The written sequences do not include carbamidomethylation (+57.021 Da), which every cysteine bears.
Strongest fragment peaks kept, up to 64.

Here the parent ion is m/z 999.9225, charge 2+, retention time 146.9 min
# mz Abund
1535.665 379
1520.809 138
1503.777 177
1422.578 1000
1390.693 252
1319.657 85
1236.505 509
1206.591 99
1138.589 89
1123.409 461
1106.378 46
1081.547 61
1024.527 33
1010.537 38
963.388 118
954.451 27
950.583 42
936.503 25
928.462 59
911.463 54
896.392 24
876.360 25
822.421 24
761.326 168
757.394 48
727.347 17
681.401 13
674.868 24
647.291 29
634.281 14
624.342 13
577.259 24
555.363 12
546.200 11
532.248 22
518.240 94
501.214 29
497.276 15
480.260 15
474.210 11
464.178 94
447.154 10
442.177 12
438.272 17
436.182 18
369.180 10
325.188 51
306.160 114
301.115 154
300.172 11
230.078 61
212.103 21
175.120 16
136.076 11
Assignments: y1 +R at 175.12, y2 +M at 306.16, y4 +PD at 518.24, y5 +E at 647.29, y6 +N at 761.33, y7 +D at 876.36, y8 +S at 963.39, y9 +C at 1123.41, y10 +L at 1236.51, y11 +W at 1422.58, y12 +I at 1535.67, b2 +ND at 230.08, b3 +A at 301.12, b4 +Y at 464.18, b5 +I at 577.26, y4-NH3 at 501.21, y9-NH3 at 1106.38, b4-NH3 at 447.15, a4 at 436.18, IW internal at 300.17, imm Y at 136.08
Best hit: NDAYIWLCSDNEPDMR [firm, 99%]
Elemental formula: C84H123N23O30S2
Monoisotopic mass: 1997.8248 Da
Mass error: +2.8 ppm
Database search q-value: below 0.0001
Order not shown by the fragments: N1-D2, P13-D14

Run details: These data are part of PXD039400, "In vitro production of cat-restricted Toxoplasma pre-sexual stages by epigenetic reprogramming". Organisms in this study: Homo sapiens and Toxoplasma gondii RH. Sample conditions: strain: RH AP2XII-1 mAID / AP2XI-2 mAID; material: infected human foreskin fibroblast cells; genotype: AP2XII-1 and AP2XI-2 conditional double knockdown (auxin-inducible degron); treatment: indole-3-acetic acid (AP2 depletion); time: 48 h; medium: DMEM with 10% fetal bovine serum. Peptides were generated by digestion with trypsin. The measurements were made on Q Exactive HF.